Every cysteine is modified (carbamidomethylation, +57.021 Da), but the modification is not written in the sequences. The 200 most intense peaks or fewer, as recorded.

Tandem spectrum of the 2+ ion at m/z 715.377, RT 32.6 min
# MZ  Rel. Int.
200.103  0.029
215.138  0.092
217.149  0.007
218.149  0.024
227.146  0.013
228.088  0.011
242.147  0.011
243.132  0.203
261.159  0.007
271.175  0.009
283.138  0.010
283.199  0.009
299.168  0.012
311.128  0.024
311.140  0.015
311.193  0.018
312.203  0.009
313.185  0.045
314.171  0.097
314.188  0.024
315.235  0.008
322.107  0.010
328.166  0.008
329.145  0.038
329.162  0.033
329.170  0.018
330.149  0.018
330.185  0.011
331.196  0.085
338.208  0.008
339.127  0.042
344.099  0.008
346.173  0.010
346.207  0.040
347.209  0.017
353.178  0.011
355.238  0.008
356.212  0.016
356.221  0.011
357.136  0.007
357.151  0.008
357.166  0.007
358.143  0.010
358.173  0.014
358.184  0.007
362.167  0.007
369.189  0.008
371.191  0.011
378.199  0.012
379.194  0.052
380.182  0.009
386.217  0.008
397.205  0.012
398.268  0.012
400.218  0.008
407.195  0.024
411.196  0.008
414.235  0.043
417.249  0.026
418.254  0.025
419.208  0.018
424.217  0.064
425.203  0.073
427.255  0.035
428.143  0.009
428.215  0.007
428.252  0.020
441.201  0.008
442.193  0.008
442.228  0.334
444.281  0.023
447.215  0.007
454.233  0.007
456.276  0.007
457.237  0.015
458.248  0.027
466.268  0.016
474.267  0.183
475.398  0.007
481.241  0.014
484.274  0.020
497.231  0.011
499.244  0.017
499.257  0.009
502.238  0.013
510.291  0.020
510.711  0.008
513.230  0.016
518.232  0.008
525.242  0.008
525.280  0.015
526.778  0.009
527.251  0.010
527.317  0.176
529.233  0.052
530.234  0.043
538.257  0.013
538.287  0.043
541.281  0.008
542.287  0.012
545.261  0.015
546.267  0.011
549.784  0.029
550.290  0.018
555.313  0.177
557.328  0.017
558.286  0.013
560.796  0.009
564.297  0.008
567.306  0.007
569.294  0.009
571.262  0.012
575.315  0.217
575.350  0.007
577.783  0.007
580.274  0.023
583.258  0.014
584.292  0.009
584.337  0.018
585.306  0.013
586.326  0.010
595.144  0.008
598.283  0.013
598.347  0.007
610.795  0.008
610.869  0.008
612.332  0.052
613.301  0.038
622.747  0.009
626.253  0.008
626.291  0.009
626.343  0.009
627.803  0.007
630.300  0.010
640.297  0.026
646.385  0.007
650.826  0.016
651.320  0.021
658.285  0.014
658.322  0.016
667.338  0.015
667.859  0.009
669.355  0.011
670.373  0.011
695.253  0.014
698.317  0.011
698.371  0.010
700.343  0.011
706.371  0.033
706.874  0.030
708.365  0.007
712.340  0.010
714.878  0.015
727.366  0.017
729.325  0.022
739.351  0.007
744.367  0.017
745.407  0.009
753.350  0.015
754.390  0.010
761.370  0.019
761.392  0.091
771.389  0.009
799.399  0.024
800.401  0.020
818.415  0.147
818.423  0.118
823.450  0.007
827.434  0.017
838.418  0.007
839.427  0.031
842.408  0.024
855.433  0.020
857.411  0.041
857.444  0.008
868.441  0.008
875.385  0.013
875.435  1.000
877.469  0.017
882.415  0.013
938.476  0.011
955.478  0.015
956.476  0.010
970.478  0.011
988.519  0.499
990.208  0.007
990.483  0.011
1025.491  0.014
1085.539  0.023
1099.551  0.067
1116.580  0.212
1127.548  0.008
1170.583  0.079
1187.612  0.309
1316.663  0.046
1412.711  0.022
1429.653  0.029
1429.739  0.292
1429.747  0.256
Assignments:
m/z 218.149: y2 +AK
m/z 346.207: y3 +Q
m/z 417.249: y4 +A
m/z 474.267: y5 +G
m/z 575.315: y6 +T
m/z 761.392: y7 +W
m/z 818.415: y8 +G
m/z 875.435: y9 +G
m/z 988.519: y10 +L
m/z 1116.580: y11 +Q
m/z 1187.612: y12 +A
m/z 1316.663: y13 +E
m/z 243.132: b2 +LE
m/z 314.171: b3 +A
m/z 442.228: b4 +Q
m/z 555.313: b5 +L
m/z 612.332: b6 +G
m/z 669.355: b7 +G
m/z 855.433: b8 +W
m/z 400.218: y4-17
m/z 457.237: y5-17
m/z 558.286: y6-17
m/z 744.367: y7-17
m/z 1099.551: y11-17
m/z 549.784: y11-18^2
m/z 1170.583: y12-17
m/z 585.306: y12-18^2
m/z 424.217: b4-18
m/z 425.203: b4-17
m/z 538.287: b5-17
m/z 838.418: b8-17
m/z 938.476: b9-18
m/z 215.138: a2
m/z 414.235: a4
m/z 527.317: a5
m/z 584.337: a6
m/z 827.434: a8
m/z 706.371: p-18^2
m/z 1429.739: p
m/z 200.103: int. AQ
m/z 299.168: int. QLG
m/z 313.185: int. AQL
m/z 329.145: int. EAQ
m/z 358.173: int. TGAQ
m/z 330.149: int. EAQ iso1
m/z 347.209: y3 iso1
m/z 550.290: y11-18^2 iso1
m/z 706.874: p-18^2 iso1
Candidate peptides:
  LEAQLGGWTGAQAK, probability 0.99
Modified residues: none
Molecular formula: C63H100N18O20
Calculated monoisotopic mass: 1428.7361 Da
Intensity explained: 67%
Backbone bonds with an ion: 12 of 13
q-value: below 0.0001
Protein match: M16 family peptidase (CCNA_02661, A0A0H3CB39)
Protein's organism: Caulobacter vibrioides
Neutral mass: 1428.739 Da
Order not fixed by the main ion series: A13-K14

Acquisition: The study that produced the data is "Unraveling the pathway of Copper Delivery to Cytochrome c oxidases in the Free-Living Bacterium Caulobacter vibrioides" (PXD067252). Sample: Caulobacter vibrioides NA1000. Sample details: strain: NA1000; material: whole cells. enzyme=trypsin. Mass spectrometer used: timsTOF Pro.